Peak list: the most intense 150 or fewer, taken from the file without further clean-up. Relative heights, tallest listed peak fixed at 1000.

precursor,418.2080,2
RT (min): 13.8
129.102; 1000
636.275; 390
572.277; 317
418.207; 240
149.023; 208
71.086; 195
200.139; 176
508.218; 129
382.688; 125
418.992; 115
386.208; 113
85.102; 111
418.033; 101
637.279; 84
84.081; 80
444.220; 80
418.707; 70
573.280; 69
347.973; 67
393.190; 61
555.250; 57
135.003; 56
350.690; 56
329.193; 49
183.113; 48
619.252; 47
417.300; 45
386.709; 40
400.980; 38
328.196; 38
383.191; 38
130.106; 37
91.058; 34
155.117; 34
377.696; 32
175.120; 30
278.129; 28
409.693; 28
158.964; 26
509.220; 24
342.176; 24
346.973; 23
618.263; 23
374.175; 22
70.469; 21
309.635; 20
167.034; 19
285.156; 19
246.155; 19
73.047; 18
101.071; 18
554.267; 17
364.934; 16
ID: AKQDM[Oxidation]AR
Reliability: 99%
Molecular formula: C32H58N12O12S; Monoisotopic mass: 834.4018 Da; Share of listed intensity explained: 51%; Bond coverage: 6 of 6; Residues the ladder does not order: none
Marked peaks: 175.120: y(1), 246.155: y(2), 393.190: y(3), 508.218: y(4), 636.275: y(5), 382.688: y(6) 2+, 200.139: b(2), 328.196: b(3), 329.193: y(3)-CH4SO, 444.220: y(4)-CH4SO, 572.277: y(5)-CH4SO, 618.263: y(5)-H2O, 619.252: y(5)-NH3, 309.635: y(5)-H2O 2+, 350.690: y(6)-CH4SO 2+, 374.175: y(6)-NH3 2+, 183.113: b(2)-NH3, 386.208: precursor-CH4SO 2+, 409.693: precursor-NH3 2+, 418.207: precursor 2+, 84.081: K-NH3 immonium, 101.071: Q immonium, 383.191: y(6) 2+ M+1, 386.709: precursor-CH4SO 2+ M+1, 418.707: precursor 2+ M+1, 509.220: y(4) M+1, 573.280: y(5)-CH4SO M+1, 637.279: y(5) M+1

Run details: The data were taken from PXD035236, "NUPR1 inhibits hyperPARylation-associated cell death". Sample species: Homo sapiens. Conditions of this sample: strain: MiaPaCa-2; material: cell lysate immunoprecipitate; genotype: Flag-NUPR1 overexpression; treatment: control (complete DMEM); time: 24 h; extract: anti-Flag immunoprecipitation. Proteolytic enzyme: trypsin. The peptide ions were fragmented by HCD; the mass spectrometer was Q Exactive Plus.